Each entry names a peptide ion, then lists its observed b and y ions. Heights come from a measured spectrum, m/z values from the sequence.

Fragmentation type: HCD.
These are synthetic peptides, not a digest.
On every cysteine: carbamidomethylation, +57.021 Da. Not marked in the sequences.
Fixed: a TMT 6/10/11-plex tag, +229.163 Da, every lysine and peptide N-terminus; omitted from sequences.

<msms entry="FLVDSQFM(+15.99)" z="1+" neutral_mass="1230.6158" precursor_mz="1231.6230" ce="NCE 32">
<mz>1066.577 919.509 791.450 704.418 589.391 490.323 377.239 313.122 166.053</mz>
<intensity>20 45 26 100 42 54 34 5 1</intensity>
<ion>"b7" "b6" "b5" "b4" "b3" "b2" "b1" "y2" "y1"</ion>
</msms>

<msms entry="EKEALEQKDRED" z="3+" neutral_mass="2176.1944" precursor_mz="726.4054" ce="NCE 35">
<mz>1332.696 1261.659 1158.677 1148.574 1029.635 1019.532 916.550 910.002 880.014 845.513 822.500 716.471 666.852 643.871 631.333 579.842 574.791 534.215 515.321 510.270 458.779 446.240 423.260 419.188 359.213 358.739</mz>
<intensity>5 4 12 4 7 8 5 13 91 18 5 6 42 8 6 18 5 8 16 37 23 4 18 100 15 4</intensity>
<ion>"y9" "y8" "b6" "y7" "b5" "y6" "b4" "y11++" "b9++" "b3" "b8++" "b2" "y9++" "b7++" "y8++" "b6++" "y7++" "y4" "b5++" "y6++" "b4++" "y5++" "b3++" "y3" "b1" "b2++"</ion>
</msms>

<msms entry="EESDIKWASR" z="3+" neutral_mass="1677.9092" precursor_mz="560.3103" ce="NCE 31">
<mz>803.398 752.906 709.390 690.314 673.871 660.859 596.338 580.832 575.287 519.267 495.308 488.255 359.213 333.188 262.151 175.119</mz>
<intensity>3 37 27 65 20 11 9 42 2 4 100 5 4 2 2 13</intensity>
<ion>"b5" "b9++" "b8++" "b4" "b7++" "y9++" "y8++" "b6++" "b3" "y4" "y6++" "b2" "b1" "y3" "y2" "y1"</ion>
</msms>

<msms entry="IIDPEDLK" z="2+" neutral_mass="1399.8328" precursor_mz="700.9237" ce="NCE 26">
<mz>1058.593 1025.572 945.509 912.488 830.482 797.461 604.387 571.365 489.360 456.338 376.276 343.254</mz>
<intensity>12 2 10 29 87 3 4 100 36 10 5 17</intensity>
<ion>"y7" "b7" "y6" "b6" "y5" "b5" "y3" "b3" "y2" "b2" "y1" "b1"</ion>
</msms>